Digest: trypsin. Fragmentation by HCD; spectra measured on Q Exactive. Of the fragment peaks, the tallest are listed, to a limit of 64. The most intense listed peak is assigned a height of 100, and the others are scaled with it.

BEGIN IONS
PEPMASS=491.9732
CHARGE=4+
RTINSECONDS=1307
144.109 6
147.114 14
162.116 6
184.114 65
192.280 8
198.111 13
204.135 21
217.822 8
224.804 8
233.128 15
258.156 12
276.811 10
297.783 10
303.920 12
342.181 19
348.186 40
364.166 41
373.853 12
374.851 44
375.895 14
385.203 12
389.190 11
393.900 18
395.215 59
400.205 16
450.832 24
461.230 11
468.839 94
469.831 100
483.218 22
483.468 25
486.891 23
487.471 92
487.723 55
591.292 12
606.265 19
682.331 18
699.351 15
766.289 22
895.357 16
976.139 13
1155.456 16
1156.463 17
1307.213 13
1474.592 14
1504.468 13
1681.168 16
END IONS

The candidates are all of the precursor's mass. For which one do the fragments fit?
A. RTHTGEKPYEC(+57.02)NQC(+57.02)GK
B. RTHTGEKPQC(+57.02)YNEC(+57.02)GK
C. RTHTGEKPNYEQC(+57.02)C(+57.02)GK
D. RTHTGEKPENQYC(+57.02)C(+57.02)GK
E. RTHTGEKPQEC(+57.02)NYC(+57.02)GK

Answer: A

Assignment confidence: 99%
Assignments: 147.114 = y1 | 198.111 = b3++ | 204.135 = y2 | 258.156 = b2 | 364.166 = y3 | 395.215 = b3 | 487.471 = precursor-H2O++++ | 487.723 = precursor-NH3++++ | 591.292 = b10-H2O++ | 606.265 = y5 | 682.331 = b6 | 766.289 = y6 | 895.357 = y7 | 1155.456 = y9 | 1156.463 = y9 isotope